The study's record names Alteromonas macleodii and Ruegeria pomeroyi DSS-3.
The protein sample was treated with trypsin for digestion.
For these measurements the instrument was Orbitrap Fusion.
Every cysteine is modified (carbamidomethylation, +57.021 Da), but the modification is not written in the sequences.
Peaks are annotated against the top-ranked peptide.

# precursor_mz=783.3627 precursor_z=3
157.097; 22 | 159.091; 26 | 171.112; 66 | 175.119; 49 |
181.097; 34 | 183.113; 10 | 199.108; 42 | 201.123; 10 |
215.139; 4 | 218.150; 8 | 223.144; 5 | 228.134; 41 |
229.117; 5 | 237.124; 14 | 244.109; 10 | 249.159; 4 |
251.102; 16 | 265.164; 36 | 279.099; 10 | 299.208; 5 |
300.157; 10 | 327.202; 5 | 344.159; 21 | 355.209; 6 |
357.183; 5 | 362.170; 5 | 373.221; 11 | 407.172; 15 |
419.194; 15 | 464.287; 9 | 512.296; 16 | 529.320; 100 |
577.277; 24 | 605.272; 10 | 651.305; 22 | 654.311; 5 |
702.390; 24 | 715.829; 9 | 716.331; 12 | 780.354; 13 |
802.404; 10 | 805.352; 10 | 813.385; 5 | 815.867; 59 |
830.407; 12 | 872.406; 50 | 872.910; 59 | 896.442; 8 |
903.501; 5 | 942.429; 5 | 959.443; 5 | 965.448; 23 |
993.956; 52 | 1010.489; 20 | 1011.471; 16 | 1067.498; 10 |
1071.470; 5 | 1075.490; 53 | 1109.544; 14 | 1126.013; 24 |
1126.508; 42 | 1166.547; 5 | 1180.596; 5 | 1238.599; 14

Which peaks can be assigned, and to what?
y1 +R (175.12) | y4 +PTR (529.32) | y4(2+) (265.16) | y7 +GED (830.41) | y12(2+) (651.31) | y13(2+) +E (715.83) | y14(2+) +E (780.35) | y15(2+) +A (815.87) | y16(2+) +I (872.41) | y17(2+) +W (965.45) | y18(2+) +G (993.96) | y19(2+) +Y (1075.49) | y20(2+) +T (1126.01) | b2 +PT (199.11) | b3 +Y (362.17) | b4 +G (419.19) | b5 +W (605.27) | y4-17 (512.30) | y7-17 (813.39) | y8-17 (942.43) | y9-17 (1071.47) | b2-18 (181.10) | b3-18 (344.16) | a2 (171.11) | a5 (577.28) | internal GV (157.10) | internal VE-28 (201.12) | internal VE (229.12) | internal GW (244.11) | internal PTR (355.21) | internal YGW (407.17) | imm. W (159.09) | y13(2+)+i (716.33) | y16(2+)+i (872.91) | y20(2+)+i (1126.51)

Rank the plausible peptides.
  PTYGWIAEEGGVEEGEDPTRR: confident

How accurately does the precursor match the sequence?
-2.3 ppm, based on a calculated m/z of 783.3645.

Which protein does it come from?
Inositol-1-monophosphatase (SPO3012, Q5LP40, Ruegeria pomeroyi), residues 62 to 82.

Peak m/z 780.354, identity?
The signal at m/z 780.354 is annotated y14(2+): the last 14 residues (EEGGVEEGEDPTRR), charge 2+.

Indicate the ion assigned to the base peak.
m/z 529.320 = y4; the last 4 residues (PTRR), charge 1+.